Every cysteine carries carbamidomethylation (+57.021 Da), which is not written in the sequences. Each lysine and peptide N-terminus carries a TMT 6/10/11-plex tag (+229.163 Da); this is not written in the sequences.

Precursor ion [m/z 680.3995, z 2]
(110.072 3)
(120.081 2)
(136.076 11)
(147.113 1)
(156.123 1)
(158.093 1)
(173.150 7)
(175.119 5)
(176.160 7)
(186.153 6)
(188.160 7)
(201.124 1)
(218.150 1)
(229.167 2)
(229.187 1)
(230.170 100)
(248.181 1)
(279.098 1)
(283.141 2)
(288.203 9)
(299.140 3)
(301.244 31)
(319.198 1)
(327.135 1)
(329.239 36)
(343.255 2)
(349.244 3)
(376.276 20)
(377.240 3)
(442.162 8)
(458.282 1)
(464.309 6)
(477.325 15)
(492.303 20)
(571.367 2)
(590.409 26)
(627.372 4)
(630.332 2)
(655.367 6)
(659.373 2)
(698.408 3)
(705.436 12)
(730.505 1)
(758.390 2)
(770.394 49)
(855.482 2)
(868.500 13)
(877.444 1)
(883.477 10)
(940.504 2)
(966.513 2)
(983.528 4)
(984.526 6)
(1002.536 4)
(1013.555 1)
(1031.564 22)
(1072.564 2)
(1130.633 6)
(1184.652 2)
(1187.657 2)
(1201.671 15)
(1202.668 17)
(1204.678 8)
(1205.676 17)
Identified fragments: 376.276 [y1 +K] | 477.325 [y2 +T] | 590.409 [y3 +L] | 705.436 [y4 +D] | 868.500 [y5 +Y] | 1031.564 [y6 +Y] | 329.239 [b1 +V] | 492.303 [b2 +Y] | 655.367 [b3 +Y] | 770.394 [b4 +D] | 883.477 [b5 +L] | 984.526 [b6 +T] | 1013.555 [y6-18] | 966.513 [b6-18] | 301.244 [a1] | 464.309 [a2] | 627.372 [a3] | 855.482 [a5] | 279.098 [internal YD] | 299.140 [internal YY-28] | 327.135 [internal YY] | 442.162 [internal YYD] | 136.076 [imm Y] | 230.170 [whole tag]
Proposed sequence: VYYDLTK
Confidence in the match: 99%
Modified residues: only the fixed ones; Share of listed intensity explained: 72%; Source protein: 2-oxoglutarate dehydrogenase, mitochondrial (Ogdh1, A8JNU6); Species: Drosophila melanogaster; Neutral mass: 1358.784 Da; Residues whose order the peaks leave open: none

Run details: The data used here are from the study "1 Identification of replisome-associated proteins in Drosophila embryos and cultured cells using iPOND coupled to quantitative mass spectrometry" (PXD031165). Organism of origin: Drosophila melanogaster. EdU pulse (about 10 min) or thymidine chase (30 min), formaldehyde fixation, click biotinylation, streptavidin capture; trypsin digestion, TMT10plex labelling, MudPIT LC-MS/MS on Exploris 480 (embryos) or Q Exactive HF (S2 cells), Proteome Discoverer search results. Enzyme: trypsin. These are HCD spectra.